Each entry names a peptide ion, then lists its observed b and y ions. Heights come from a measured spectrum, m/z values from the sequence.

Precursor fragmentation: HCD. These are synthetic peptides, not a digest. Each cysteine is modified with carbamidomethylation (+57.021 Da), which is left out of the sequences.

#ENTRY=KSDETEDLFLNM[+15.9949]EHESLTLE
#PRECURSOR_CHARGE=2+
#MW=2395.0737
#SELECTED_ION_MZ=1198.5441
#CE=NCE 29
Ion m/z,relative abundance,label
148.060,40,y1
216.134,107,b2
261.145,133,y2
331.161,333,b3
362.192,107,y3
460.204,173,b4
561.251,160,b5
690.294,360,b6
805.321,813,b7
828.410,293,y7
853.372,253,b14^2+
917.894,426,b15^2+
918.405,999,b8
957.452,133,y8
961.410,573,b16^2+
1017.952,440,b17^2+
1065.474,506,b9
1068.475,373,b18^2+
1104.488,120,y9
1125.018,373,b19^2+
1134.497,93,y19^2+
1178.558,346,b10
1218.531,280,y10
1292.600,67,b11
1331.615,173,y11
1478.683,67,y12
END

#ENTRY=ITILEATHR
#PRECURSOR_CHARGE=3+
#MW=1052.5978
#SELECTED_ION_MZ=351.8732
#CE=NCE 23
Ion m/z,relative abundance,label
175.119,130,y1
215.139,619,b2
242.635,30,y4^2+
307.156,60,y5^2+
312.178,70,y2
328.223,80,b3
363.698,529,y6^2+
413.226,120,y3
420.240,639,y7^2+
441.307,20,b4
470.764,839,y8^2+
484.263,400,y4
613.305,889,y5
726.389,999,y6
END

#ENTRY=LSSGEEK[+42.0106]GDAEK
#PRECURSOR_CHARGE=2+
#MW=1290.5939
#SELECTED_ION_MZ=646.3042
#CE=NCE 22
Ion m/z,relative abundance,label
147.113,100,y1
201.123,300,b2
276.155,60,y2
288.155,10,b3
345.177,30,b4
347.193,100,y3
462.219,50,y4
474.219,100,b5
502.730,30,y9^2+
519.241,310,y5
546.246,999,y10^2+
573.251,20,b11^2+
589.762,380,y11^2+
603.262,50,b6
689.346,170,y6
773.368,90,b7
818.389,240,y7
945.416,80,b9
947.432,90,y8
1004.453,250,y9
1016.453,30,b10
1091.485,480,y10
1145.496,80,b11
1178.517,150,y11
END

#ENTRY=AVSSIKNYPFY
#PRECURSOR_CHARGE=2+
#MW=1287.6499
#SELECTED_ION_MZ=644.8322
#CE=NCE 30
Ion m/z,relative abundance,label
171.113,739,b2
182.081,999,y1
258.145,130,b3
329.150,210,y2
345.177,50,b4
426.202,529,y3
432.235,60,b8^2+
458.261,70,b5
480.761,70,b9^2+
554.295,20,b10^2+
586.356,30,b6
589.266,130,y4
700.399,180,b7
703.309,20,y5
831.404,230,y6
863.462,669,b8
944.488,80,y7
960.515,20,b9
1031.520,80,y8
1107.583,80,b10
1118.552,340,y9
END

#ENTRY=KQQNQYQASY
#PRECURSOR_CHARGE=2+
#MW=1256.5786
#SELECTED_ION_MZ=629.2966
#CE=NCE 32
Ion m/z,relative abundance,label
182.081,999,y1
257.161,70,b2
269.113,999,y2
314.164,190,b5^2+
340.150,90,y3
385.219,140,b3
395.696,150,b6^2+
459.725,90,b7^2+
468.209,30,y4
495.244,180,b8^2+
499.262,110,b4
538.760,10,b9^2+
627.321,529,b5
790.384,430,b6
918.443,330,b7
989.480,280,b8
1076.512,80,b9
END

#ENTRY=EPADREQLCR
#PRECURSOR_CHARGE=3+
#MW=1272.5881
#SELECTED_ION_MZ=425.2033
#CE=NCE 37
Ion m/z,relative abundance,label
175.119,340,y1
335.150,310,y2
431.222,490,y6^2+
448.234,270,y3
488.735,310,y7^2+
524.254,999,y8^2+
572.780,50,y9^2+
576.292,140,y4
705.335,130,y5
END

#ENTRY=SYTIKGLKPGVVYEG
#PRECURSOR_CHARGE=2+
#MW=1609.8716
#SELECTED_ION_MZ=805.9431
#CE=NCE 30
Ion m/z,relative abundance,label
205.082,131,y2
251.103,590,b2
352.150,999,b3
368.145,311,y3
465.234,164,b4
467.214,65,y4
573.830,82,y11^2+
593.329,49,b5
622.374,131,b12^2+
630.372,65,y12^2+
650.351,213,b6
680.895,180,y13^2+
703.906,131,b13^2+
720.356,672,y7
762.427,33,y14^2+
763.435,475,b7
768.427,213,b14^2+
848.451,213,y8
891.530,229,b8
961.535,82,y9
1018.557,737,y10
1045.604,33,b10
1144.672,213,b11
1146.652,540,y11
1243.741,295,b12
1259.736,131,y12
1360.783,65,y13
1406.804,65,b13
END

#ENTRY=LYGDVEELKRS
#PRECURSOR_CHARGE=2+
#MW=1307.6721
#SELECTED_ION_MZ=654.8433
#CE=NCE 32
Ion m/z,relative abundance,label
262.151,70,y2
277.155,140,b2
334.176,40,b3
381.211,20,y6^2+
390.246,60,y3
430.745,60,y7^2+
449.203,70,b4
488.259,40,y8^2+
503.330,90,y4
516.770,220,y9^2+
548.271,10,b5
598.301,360,y10^2+
602.322,10,b10^2+
632.373,170,y5
761.415,350,y6
860.484,280,y7
975.511,110,y8
1032.532,999,y9
1195.595,170,y10
END

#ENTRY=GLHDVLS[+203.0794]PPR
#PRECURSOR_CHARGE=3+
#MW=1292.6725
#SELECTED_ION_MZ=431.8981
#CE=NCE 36
Ion m/z,relative abundance,label
171.113,60,b2
175.119,370,y1
272.172,190,y2
308.172,619,b3
369.224,969,y3
423.199,999,b4
522.267,390,b5
635.351,110,b6
END

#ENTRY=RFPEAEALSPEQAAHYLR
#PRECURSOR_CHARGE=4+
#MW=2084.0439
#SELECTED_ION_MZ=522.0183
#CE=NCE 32
Ion m/z,relative abundance,label
175.119,100,y1
201.118,120,b3^2+
288.203,40,y2
294.666,30,y4^2+
301.158,30,b5^2+
304.177,90,b2
330.185,10,y5^2+
362.189,230,y9^3+
365.680,90,b6^2+
391.200,60,y10^3+
401.198,80,b7^2+
429.733,60,y7^2+
451.266,120,y3
494.254,130,y8^2+
501.256,40,b9^2+
530.272,380,b4
542.780,999,y9^2+
586.296,659,y10^2+
588.325,170,y4
601.309,360,b5
642.838,90,y11^2+
659.362,180,y5
678.357,70,y12^2+
730.352,569,b6
801.389,529,b7
858.458,220,y7
914.473,70,b8
987.501,120,y8
1001.505,20,b9
1084.553,100,y9
1171.585,20,y10
END